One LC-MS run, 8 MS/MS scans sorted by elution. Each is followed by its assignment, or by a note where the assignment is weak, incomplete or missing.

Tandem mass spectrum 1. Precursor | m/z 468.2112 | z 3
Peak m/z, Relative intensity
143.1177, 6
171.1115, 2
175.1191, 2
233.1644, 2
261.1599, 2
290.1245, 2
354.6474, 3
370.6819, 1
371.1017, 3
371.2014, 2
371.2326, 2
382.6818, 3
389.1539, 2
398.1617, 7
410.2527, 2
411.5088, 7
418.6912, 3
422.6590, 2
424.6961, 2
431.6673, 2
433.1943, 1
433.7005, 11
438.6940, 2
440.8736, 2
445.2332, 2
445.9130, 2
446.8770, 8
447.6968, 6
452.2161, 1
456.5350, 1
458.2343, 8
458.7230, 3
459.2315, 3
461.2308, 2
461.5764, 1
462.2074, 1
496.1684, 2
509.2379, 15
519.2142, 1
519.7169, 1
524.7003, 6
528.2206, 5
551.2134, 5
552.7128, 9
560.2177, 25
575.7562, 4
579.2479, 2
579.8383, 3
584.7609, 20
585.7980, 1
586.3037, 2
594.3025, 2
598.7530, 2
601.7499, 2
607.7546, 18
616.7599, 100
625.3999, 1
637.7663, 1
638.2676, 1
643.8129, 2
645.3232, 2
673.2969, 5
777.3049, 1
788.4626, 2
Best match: GILAADESVGSM[Oxidation]AK, carrying a calcium ion in place of two protons (+37.947 Da) at an undetermined site
Est. probability: 90%
Competing matches: none close
Protein match: Fructose-bisphosphate aldolase C (ALDOC, P09972)
Position in protein: 29-42
Fragment annotation: y4 = 452.22, y5 = 509.24, y10^2+ = 524.70, y11^2+ = 560.22, y12^2+ = 616.76, y12^3+ = 411.51, y13^2+ = 673.30, b2 = 171.11, b6 = 579.25, y11-CH4SO^2+ = 528.22, y11-H2O^2+ = 551.21, y12-CH4SO^2+ = 584.76, y12-H2O^2+ = 607.75, b8-H2O = 777.30, a2 = 143.12, parent-CH4SO^3+ = 446.88, parent-H2O^3+ = 462.21

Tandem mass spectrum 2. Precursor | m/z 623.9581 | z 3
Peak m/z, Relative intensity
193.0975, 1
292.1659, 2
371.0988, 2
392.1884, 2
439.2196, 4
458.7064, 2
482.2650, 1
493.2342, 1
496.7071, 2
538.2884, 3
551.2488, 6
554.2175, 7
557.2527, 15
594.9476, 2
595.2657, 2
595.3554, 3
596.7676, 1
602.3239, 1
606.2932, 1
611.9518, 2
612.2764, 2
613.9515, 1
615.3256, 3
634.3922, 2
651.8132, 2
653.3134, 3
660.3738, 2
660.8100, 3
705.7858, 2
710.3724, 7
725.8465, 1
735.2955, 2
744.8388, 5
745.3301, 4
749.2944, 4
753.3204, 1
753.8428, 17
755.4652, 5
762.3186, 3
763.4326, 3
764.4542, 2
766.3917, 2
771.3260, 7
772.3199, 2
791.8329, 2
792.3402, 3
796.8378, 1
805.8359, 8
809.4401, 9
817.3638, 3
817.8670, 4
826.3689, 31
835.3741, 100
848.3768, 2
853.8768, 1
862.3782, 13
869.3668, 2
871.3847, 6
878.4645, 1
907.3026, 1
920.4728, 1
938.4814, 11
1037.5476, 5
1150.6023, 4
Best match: unknown

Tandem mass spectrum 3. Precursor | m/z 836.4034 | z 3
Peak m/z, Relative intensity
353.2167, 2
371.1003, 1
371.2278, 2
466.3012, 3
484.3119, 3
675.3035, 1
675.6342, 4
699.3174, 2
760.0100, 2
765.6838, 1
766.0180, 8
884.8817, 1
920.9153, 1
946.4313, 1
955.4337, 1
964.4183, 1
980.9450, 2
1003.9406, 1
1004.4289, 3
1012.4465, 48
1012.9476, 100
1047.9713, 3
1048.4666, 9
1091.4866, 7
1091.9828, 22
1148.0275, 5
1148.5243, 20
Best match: VIISAPSADAPMFVM[Oxidation]GVNHEKYD
Est. probability: 35%
Competing matches: VIISAPSADAPM[Oxidation]FVMGVNHEKYD, probability 25%
The fragments leave the site open.
Fragment annotation for the first candidate: y15^2+ = 884.88, y18^2+ = 1012.45, y19^2+ = 1047.97, y20^2+ = 1091.49, y21^2+ = 1148.03, y21^3+ = 765.68, b5 = 484.31, y18-NH3^2+ = 1003.94, b5-H2O = 466.30, y18^2+ isotope = 1012.95

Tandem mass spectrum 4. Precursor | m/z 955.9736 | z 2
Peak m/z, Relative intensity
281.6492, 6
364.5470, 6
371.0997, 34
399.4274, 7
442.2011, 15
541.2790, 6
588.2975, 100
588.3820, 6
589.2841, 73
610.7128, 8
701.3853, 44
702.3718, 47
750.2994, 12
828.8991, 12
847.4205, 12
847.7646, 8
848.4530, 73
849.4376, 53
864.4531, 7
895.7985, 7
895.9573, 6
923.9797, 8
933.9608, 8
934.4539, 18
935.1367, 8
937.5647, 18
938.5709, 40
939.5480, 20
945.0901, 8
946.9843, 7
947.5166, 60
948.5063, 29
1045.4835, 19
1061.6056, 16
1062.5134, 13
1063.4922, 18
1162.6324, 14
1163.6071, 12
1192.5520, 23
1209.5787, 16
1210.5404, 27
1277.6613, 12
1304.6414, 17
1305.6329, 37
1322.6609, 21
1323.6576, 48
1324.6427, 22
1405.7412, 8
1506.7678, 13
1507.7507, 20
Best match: AQGFTEDTIVFLPQ[Deamidated]TDK
Est. probability: 90%
Competing matches: none close
PTMs: deamidation on Q14
Theoretical neutral mass: 1909.9309 Da
Mass error: +0.9 ppm
Matched intensity: 38%
Bond coverage: 8 of 16
Protein match: Prostaglandin-H2 D-isomerase (PTGDS, P41222)
Position in protein: 169-185
Fragment annotation: y5 = 589.28, y6 = 702.37, y7 = 849.44, y8 = 948.51, y9 = 1061.61, y10 = 1162.63, y11 = 1277.66, y13 = 1507.75, b10 = 1062.51, b11 = 1209.58, b12 = 1322.66, y15-H2O^2+ = 847.42, b10-NH3 = 1045.48, b11-NH3 = 1192.55, b12-H2O = 1304.64, b12-NH3 = 1305.63, parent-H2O^2+ = 946.98

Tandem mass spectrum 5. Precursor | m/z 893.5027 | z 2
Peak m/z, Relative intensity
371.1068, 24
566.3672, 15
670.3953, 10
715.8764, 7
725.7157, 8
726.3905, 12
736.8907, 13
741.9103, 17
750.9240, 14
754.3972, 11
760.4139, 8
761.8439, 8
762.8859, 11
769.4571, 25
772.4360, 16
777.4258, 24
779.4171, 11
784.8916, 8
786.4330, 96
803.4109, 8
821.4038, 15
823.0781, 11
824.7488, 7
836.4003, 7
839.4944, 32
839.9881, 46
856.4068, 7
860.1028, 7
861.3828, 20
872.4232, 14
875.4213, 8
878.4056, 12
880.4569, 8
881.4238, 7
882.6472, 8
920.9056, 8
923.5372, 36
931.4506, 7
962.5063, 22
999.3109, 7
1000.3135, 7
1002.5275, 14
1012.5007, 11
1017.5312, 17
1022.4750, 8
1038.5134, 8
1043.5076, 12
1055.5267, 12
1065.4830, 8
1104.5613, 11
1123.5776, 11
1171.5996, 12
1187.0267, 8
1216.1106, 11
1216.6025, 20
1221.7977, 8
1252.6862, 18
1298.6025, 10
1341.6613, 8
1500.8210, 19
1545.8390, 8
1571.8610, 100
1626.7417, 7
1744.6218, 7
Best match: VETGILRPGMVVTFAPV
Est. probability: 55%
Competing matches: none close
Fragment annotation: y10 = 1017.53, b7 = 769.46, b9 = 923.54, b12 = 1252.69, b14 = 1500.82, b14^2+ = 750.92, b15 = 1571.86, b15^2+ = 786.43, b14-H2O^2+ = 741.91, b15-H2O^2+ = 777.43

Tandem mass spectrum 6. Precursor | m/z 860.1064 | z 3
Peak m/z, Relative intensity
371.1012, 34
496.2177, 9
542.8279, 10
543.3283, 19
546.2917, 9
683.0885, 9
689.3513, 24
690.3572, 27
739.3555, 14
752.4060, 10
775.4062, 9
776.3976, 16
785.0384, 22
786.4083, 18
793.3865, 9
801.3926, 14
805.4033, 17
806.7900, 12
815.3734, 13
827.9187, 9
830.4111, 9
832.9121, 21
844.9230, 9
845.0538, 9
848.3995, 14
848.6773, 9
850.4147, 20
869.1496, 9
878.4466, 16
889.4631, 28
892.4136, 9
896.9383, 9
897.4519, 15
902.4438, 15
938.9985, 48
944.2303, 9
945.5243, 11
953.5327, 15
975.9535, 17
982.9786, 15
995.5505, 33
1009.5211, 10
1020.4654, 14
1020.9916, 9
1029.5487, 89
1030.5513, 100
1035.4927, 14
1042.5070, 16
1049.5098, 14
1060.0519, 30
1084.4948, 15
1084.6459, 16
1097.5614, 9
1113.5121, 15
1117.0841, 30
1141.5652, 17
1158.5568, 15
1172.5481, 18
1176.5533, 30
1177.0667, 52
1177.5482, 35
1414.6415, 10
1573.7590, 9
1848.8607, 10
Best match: KNEIMVAPDKDYFLIVIQ[Deamidated]NPTE
Est. probability: 60%
Competing matches: KNEIMVAPDKDYFLIVIQN[Deamidated]PTE, probability 10%
The fragments leave the site open.
Fragment annotation for the first candidate: y7 = 801.39, y15^2+ = 896.94, b7 = 786.41, b14^2+ = 832.91, b15^2+ = 889.46, b16^2+ = 939.00, b17^2+ = 995.55, b18^2+ = 1060.05, b19^2+ = 1117.08, y8-NH3 = 897.45

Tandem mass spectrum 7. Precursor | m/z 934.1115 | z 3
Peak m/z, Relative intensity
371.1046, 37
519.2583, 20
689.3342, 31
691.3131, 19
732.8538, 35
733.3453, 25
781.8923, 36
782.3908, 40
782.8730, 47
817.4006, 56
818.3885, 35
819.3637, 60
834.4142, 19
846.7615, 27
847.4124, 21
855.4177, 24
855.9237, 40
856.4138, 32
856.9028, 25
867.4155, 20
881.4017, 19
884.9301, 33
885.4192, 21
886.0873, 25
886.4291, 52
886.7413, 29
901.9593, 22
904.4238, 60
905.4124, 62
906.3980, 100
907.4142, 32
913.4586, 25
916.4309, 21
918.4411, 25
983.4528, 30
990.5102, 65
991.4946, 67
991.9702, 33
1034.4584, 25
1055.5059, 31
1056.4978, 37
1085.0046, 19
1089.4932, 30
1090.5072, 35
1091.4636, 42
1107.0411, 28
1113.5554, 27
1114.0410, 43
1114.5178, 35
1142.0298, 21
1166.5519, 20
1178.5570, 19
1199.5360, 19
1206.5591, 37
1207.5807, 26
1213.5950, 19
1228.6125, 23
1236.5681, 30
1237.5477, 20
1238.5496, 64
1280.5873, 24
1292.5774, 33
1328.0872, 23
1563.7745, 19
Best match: SGPFGQIFRPDNFVFGQSGAGN[Deamidated]N[Deamidated]WAK
Est. probability: 80%
Competing matches: none close
Fragment annotation: y4 = 519.26, y6 = 691.31, y8 = 819.36, y9 = 906.40, y10 = 1034.46, y11 = 1091.46, y12 = 1238.55, y20^2+ = 1114.04, y22^2+ = 1206.56, y24^3+ = 886.09, b8 = 834.41, b9 = 990.51, b14^2+ = 781.89, b15^2+ = 855.42, b18^2+ = 991.49, b20^2+ = 1055.51, b8-NH3 = 817.40, b14^2+ isotope = 782.39, b15^2+ isotope = 855.92, y24^3+ isotope = 886.43

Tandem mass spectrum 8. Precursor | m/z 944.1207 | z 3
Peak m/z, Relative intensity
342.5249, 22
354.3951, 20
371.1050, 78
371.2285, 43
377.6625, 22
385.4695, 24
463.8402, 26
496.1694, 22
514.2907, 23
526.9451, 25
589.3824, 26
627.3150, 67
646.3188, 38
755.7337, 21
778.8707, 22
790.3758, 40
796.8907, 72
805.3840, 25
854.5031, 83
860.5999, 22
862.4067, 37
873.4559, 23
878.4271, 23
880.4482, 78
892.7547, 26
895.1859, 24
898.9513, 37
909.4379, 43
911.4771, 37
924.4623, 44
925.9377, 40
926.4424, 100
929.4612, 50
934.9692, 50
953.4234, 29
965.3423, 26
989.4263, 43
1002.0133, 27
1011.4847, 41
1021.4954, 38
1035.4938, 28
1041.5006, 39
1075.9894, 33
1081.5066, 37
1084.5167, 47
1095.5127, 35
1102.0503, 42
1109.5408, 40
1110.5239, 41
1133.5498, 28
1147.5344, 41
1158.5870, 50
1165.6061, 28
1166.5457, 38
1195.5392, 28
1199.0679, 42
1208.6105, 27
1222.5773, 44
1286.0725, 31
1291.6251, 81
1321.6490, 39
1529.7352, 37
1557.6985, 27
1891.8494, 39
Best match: VGNVEYFGLGN[Deamidated]SPGFPLQYYPYYGK
Est. probability: 45%
Competing matches: VGN[Deamidated]VEYFGLGNSPGFPLQYYPYYGK, probability 30%
The fragments leave the site open.
Fragment annotation for the first candidate: y5 = 627.32, y6 = 790.38, y7 = 953.42, y8 = 1081.51, y10 = 1291.63, y10^2+ = 646.32, y13^2+ = 796.89, y16^2+ = 926.44, y18^2+ = 1011.48, y20^2+ = 1166.55, y21-NH3^2+ = 1222.58

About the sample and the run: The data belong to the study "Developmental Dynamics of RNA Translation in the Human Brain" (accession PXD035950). The material is from Homo sapiens. Conditions of this sample: material: cerebral cortex; time: adult. For digestion, trypsin was used. Fragmentation by CID; spectra measured on LTQ Orbitrap Velos.